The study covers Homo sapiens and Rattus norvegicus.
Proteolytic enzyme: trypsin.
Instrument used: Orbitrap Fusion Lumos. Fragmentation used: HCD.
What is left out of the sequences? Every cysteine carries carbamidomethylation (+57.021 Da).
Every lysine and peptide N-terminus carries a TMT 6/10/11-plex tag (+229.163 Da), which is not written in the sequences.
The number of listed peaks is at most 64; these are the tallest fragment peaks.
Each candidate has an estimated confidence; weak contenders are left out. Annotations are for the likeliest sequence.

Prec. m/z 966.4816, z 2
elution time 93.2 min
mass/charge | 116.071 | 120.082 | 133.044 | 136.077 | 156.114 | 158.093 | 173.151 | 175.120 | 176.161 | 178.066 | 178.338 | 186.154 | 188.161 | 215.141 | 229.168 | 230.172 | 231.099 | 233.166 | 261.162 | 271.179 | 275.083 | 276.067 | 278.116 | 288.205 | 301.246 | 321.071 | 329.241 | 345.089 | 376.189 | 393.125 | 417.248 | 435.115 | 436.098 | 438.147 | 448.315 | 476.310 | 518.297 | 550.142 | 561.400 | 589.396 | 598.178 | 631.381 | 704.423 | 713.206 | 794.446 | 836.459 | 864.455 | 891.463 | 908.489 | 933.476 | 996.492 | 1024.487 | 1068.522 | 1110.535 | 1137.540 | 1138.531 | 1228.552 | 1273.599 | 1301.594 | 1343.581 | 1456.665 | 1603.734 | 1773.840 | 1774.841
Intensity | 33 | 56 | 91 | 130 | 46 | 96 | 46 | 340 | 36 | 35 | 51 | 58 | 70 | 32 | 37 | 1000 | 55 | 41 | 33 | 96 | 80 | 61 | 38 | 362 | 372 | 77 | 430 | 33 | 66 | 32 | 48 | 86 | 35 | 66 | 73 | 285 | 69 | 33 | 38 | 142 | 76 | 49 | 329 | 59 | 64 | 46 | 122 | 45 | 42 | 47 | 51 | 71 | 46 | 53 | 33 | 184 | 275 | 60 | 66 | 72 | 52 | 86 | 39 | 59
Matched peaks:
y1: 175.12
y2: 288.21
y3: 417.25
y4: 518.30
y5: 631.38
y6: 794.45
y7: 908.49
y8: 1068.52
y9: 1228.55
y10: 1343.58
y11: 1456.67
y12: 1603.73
b1: 329.24
b2: 476.31
b3: 589.40
b4: 704.42
b5: 864.46
b6: 1024.49
b7: 1138.53
b8: 1301.59
y1-17: 158.09
y2-17: 271.18
y7-17: 891.46
a1: 301.25
a2: 448.32
a3: 561.40
a5: 836.46
a6: 996.49
a7: 1110.54
a8: 1273.60
int. IT: 215.14
int. TE: 231.10
int. FL-28: 233.17
int. FL: 261.16
int. CN: 275.08
int. DC: 276.07
int. NY: 278.12
int. CC: 321.07
int. FLD: 376.19
int. CCN: 435.12
int. DCC: 436.10
int. CNY: 438.15
int. DCCN: 550.14
int. CCNY: 598.18
imm(F): 120.08
imm(C(cam)): 133.04
imm(Y): 136.08
whole tag: 230.17
Proposed peptide: VFLDCCNYITELR
Match confidence: 99%
Mods: only the fixed ones; Elemental formula: C82[13C]4H135N20[15N]O25S2; Theoretical neutral mass: 1930.9484 Da; Precursor mass error: +0.1 ppm; Matched intensity: 90%; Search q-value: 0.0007; Organism: Homo sapiens; Measured neutral mass: 1930.949 Da; Residues whose order the peaks leave open: none